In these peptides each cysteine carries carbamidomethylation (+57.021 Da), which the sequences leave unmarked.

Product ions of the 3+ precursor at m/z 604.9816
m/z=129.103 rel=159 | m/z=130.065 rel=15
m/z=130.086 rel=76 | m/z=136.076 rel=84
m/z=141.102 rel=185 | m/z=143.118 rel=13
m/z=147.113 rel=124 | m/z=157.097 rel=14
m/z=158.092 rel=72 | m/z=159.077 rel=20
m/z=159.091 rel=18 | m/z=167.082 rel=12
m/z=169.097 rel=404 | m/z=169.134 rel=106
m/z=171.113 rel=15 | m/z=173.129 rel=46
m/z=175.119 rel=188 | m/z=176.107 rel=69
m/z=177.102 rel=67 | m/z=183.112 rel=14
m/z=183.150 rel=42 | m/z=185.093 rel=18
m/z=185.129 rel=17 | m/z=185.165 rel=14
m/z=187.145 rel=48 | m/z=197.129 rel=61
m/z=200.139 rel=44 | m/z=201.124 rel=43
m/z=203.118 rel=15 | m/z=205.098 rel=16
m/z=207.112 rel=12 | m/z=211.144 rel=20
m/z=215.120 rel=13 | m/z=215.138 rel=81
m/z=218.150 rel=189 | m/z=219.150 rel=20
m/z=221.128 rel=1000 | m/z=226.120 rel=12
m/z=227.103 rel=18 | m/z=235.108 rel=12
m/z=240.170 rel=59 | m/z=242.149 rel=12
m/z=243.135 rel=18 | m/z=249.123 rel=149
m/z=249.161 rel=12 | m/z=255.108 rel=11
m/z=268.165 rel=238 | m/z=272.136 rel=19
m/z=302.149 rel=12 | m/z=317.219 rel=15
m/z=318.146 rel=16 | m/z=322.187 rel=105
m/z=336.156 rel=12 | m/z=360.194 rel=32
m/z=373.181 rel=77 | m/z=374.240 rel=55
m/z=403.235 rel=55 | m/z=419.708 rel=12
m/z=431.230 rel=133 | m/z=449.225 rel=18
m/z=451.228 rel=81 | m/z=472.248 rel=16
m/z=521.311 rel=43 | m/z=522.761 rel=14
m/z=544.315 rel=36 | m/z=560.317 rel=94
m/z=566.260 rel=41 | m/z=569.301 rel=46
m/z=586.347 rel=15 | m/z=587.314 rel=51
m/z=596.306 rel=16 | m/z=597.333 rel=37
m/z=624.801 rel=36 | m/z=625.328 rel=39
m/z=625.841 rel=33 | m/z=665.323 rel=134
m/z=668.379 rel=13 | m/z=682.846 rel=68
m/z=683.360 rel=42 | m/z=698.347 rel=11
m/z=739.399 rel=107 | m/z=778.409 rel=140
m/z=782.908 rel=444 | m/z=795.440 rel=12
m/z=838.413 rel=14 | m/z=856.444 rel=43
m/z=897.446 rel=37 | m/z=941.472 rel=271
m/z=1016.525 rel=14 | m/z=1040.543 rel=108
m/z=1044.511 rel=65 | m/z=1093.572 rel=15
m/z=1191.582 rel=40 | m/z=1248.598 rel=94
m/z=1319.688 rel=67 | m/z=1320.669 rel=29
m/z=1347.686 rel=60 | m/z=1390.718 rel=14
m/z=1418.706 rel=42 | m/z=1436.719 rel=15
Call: TFSLDRPEQAFFGVAK (firm, 99%)
Modifications: none | Formula: C84H125N21O24 | Theoretical neutral mass: 1811.9206 Da | Precursor mass error: +1.3 ppm | Share of listed intensity explained: 38% | Bond coverage: 11 of 15 | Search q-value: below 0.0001 | Protein match: Conserved domain protein (MXAN_5024, Q1D2E4) | Residues: 345-360 | Organism: Myxococcus xanthus | Observed mass: 1811.923 Da | Order not shown by the fragments: D5-R6, P7-A10
What each peak is:
129.10: y1-H2O
130.09: y1-NH3
147.11: y1
200.14: y2-H2O
201.12: y2-NH3
218.15: y2
221.13: a2
249.12: b2
317.22: y3
318.15: b3-H2O
336.16: b3
374.24: y4
431.23: b4-H2O
521.31: y5
668.38: y6
682.85: y12++
782.91: y14++
856.44: y15++
1093.57: y10

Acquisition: This one is from Myxococcus xanthus DK 1622. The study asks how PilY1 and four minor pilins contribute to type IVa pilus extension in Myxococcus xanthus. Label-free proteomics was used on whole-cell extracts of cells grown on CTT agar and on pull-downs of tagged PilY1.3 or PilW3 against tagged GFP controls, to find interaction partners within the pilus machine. Conditions of this sample: strain: DK1622 derivative. Peptides were generated by digestion with trypsin. Run on Q Exactive.